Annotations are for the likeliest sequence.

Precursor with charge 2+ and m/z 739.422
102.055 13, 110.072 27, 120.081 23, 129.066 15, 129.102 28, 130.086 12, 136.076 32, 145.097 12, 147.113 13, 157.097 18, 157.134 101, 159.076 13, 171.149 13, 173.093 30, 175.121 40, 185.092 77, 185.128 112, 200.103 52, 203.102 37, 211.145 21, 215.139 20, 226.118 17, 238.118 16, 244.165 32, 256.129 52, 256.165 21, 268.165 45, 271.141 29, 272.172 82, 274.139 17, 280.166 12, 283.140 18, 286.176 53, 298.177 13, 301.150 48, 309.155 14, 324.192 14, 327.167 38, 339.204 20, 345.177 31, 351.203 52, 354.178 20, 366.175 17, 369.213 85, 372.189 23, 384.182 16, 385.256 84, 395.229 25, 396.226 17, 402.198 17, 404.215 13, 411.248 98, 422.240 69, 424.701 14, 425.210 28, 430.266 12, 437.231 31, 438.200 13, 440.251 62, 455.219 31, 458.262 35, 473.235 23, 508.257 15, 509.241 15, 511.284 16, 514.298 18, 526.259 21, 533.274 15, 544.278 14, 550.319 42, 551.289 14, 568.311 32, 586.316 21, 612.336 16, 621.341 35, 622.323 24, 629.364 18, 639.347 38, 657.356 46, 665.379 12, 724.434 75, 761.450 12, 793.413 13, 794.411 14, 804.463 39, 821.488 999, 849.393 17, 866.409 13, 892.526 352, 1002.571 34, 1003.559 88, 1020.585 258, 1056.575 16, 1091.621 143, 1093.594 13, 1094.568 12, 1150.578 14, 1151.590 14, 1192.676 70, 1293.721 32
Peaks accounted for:
m/z 175.121: y1
m/z 272.172: y2
m/z 385.256: y3
m/z 514.298: y4
m/z 724.434: y6
m/z 821.488: y7
m/z 411.248: y7++
m/z 892.526: y8
m/z 1020.585: y9
m/z 1091.621: y10
m/z 1192.676: y11
m/z 1293.721: y12
m/z 185.128: b2
m/z 286.176: b3
m/z 458.262: b5
m/z 586.316: b6
m/z 657.356: b7
m/z 1093.594: b11
m/z 804.463: y7-NH3
m/z 1002.571: y9-H2O
m/z 1003.559: y9-NH3
m/z 268.165: b3-H2O
m/z 369.213: b4-H2O
m/z 440.251: b5-H2O
m/z 568.311: b6-H2O
m/z 639.347: b7-H2O
m/z 157.134: a2
m/z 430.266: a5
m/z 629.364: a7
m/z 145.097: internal TA-CO
m/z 173.093: internal TA
m/z 185.092: internal TT-H2O
m/z 200.103: internal AQ
m/z 203.102: internal TT
m/z 211.145: internal PL
m/z 215.139: internal LT
m/z 256.129: internal TTA-H2O
m/z 271.141: internal AQA
m/z 274.139: internal TTA
m/z 283.140: internal TAQ-H2O
m/z 301.150: internal TAQ
m/z 372.189: internal TAQA
m/z 402.198: internal TTAQ
m/z 102.055: immonium E
Candidate sequences:
#1 ALTTAQAPPLELPR | confident
Mods: none; Formula: C66H112N18O20; Explained intensity: 75%; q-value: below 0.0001; Protein match: Thioredoxin domain-containing protein (FRAAL5492, Q0REI5); Organism: Frankia alni; Order not fixed by the main ion series: A1-L2, P9-L10

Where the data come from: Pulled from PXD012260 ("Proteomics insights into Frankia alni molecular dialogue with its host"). organism=Frankia alni ACN14a. Recorded for this sample: strain: ACN14a. The enzyme used for digestion was trypsin. Spectra from Q Exactive.